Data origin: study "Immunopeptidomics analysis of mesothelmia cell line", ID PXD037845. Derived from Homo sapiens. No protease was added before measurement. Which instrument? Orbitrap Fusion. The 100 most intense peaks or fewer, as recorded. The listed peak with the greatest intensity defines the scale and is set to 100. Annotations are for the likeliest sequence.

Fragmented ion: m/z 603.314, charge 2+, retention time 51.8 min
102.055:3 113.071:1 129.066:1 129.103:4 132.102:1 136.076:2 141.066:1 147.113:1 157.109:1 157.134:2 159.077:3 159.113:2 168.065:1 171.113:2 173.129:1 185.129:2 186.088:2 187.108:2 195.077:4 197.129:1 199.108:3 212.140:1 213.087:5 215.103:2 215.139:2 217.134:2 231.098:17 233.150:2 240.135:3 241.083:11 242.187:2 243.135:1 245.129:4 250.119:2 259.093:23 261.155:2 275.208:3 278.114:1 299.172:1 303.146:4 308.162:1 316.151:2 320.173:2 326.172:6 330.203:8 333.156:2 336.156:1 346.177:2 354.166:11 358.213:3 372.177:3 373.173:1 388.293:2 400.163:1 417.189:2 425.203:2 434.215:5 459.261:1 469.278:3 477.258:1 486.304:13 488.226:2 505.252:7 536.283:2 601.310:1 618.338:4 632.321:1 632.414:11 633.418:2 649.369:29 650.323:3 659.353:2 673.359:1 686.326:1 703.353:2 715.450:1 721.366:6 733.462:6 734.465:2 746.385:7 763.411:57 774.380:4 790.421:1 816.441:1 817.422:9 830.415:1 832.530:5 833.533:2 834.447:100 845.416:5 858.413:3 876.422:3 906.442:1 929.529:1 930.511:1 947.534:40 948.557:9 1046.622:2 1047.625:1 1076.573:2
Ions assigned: 834.45 -> y7, 763.41 -> y6, 947.53 -> y8, 649.37 -> y5, 259.09 -> b2, 231.10 -> a2, 486.30 -> y4, 241.08 -> b2-H2O, 354.17 -> b3-H2O, 817.42 -> y7-NH3, 330.20 -> y3, 505.25 -> int(ANYR), 746.39 -> y6-NH3, 434.22 -> int(NYR), 858.41 -> b7-H2O, 469.28 -> y4-NH3, 102.06 -> a1, 199.11 -> int(PT), 876.42 -> b7, 372.18 -> b3, 186.09 -> int(AN), 185.13 -> int(IA), 157.13 -> int(IA-CO), 233.15 -> y2, 1076.57 -> y9, 320.17 -> int(YR), 136.08 -> immonium Y, 171.11 -> int(PT-CO), 215.14 -> y2-H2O, 250.12 -> int(NY-CO), 425.20 -> b4-H2O, 299.17 -> int(IAN), 816.44 -> y7-H2O, 930.51 -> y8-NH3, 278.11 -> int(NY), 132.10 -> y1, 929.53 -> y8-H2O, 243.14 -> int(EI)
Top candidate: EEIANYRPTL
Match probability: 99%
Modified residues: none; Molecular formula: C53H84N14O18; Calculated monoisotopic mass: 1204.6088 Da; Share of listed intensity explained: 72%; Protein match: Spectrin beta chain, non-erythrocytic 1 (SPTBN1, Q01082); Organism: Homo sapiens; Precursor neutral mass: 1204.613 Da
Further peaks fit a co-eluting peptide: GTVDVTPFIKK, charge 2, m/z 602.85; its peaks: 147.11 -> y1, 159.08 -> b2, 275.21 -> y2, 373.17 -> b4, 388.29 -> y3, 632.41 -> y5, 733.46 -> y6, 832.53 -> y7, 1046.62 -> y9